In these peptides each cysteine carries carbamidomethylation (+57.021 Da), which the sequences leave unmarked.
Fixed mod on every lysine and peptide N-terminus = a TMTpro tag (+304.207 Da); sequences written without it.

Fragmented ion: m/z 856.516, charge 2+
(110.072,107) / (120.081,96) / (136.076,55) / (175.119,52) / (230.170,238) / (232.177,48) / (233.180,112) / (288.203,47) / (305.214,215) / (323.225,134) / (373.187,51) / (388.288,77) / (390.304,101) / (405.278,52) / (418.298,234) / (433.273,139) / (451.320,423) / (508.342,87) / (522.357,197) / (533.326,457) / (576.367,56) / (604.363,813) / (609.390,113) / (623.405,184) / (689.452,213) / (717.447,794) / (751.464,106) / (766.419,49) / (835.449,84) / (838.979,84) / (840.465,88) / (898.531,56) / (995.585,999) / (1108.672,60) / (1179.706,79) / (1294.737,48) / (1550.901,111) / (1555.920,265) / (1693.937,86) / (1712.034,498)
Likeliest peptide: LDAIPFQTAK
Reliability: 99%
PTMs: only the fixed ones
Elemental formula: C67[13C]14H132N14[15N]4O21
Calculated monoisotopic mass: 1711.0166 Da
Bonds covered: 9 of 9
Taxon: Python bivittatus
Order taken from the database: none
Annotated peaks: 451.32: y1, 522.36: y2, 623.41: y3, 751.46: y4, 898.53: y5, 995.59: y6, 1108.67: y7, 1179.71: y8, 1294.74: y9, 418.30: b1, 533.33: b2, 604.36: b3, 717.45: b4, 390.30: a1, 576.37: a3, 689.45: a4, 1712.03: prec, 373.19: internal PFQ, 120.08: imm F, 305.21: intact tag

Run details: The material is from Python bivittatus. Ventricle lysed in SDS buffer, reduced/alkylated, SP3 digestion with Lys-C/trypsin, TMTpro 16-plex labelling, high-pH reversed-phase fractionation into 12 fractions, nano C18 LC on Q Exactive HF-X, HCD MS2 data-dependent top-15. Sample details: material: heart ventricle tissue; mixed: pooled feeding timepoints (TMT multiplex). Proteolysis was carried out with trypsin. Data acquired on Q Exactive HF-X. Fragment m/z values are singly charged equivalents where a charge could be assigned, and as recorded otherwise.